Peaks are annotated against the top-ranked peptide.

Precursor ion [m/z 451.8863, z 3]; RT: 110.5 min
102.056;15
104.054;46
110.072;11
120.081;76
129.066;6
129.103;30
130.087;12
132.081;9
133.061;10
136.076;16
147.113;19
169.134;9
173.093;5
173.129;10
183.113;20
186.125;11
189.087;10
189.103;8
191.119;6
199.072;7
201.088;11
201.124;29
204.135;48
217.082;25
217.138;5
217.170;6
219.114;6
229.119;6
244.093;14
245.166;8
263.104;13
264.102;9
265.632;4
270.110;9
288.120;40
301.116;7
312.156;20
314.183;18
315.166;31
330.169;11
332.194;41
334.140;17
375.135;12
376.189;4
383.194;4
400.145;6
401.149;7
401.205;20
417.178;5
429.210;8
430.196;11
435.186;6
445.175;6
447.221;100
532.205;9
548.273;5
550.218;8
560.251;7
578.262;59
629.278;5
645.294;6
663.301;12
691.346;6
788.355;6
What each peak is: y1 +K (147.113), y2 +G (204.135), y3 +Q (332.194), y4 +N[+0.9840] (447.221), y5 +M (578.262), y6 +L (691.346), b2 +IS (201.124), b3 +E (330.169), b4 +A (401.205), b5 +F (548.273), b6 +D (663.301), y1-H2O (129.103), y1-NH3 (130.087), y2-H2O (186.125), y3-H2O (314.183), y3-NH3 (315.166), y4-H2O (429.210), y4-NH3 (430.196), b2-H2O (183.113), b3-H2O (312.156), b4-H2O (383.194), b6-H2O (645.294), a2 (173.129), internal EA-CO (173.093), internal SE-CO (189.087), internal AF-CO (191.119), internal SE-H2O (199.072), internal EA (201.088), internal SE (217.082), internal AF (219.114), internal DL (229.119), internal N[+0.9840]Q (244.093), internal FD (263.104), internal SEA-H2O (270.110), internal SEA (288.120), internal N[+0.9840]QG (301.116), internal AFD (334.140), internal MN[+0.9840]Q (375.135), internal FDL (376.189), internal SEAF (435.186), immonium E (102.056), immonium M (104.054), immonium F (120.081)
Likeliest peptide: ISEAFDLMN[+0.9840]QGK [0.98]
Formula: C58H92N14O21S
Theoretical neutral mass: 1352.6282 Da
Explained intensity: 84%
Backbone bonds with an ion: 10 of 11
Species: Homo sapiens
Observed mass: 1352.637 Da
Residues the ladder does not order: I1-S2

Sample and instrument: organism=Homo sapiens. Sample conditions: method: Q Exactive, LC-MS/MS. The proteins were cleaved with trypsin. Fragmentation = HCD.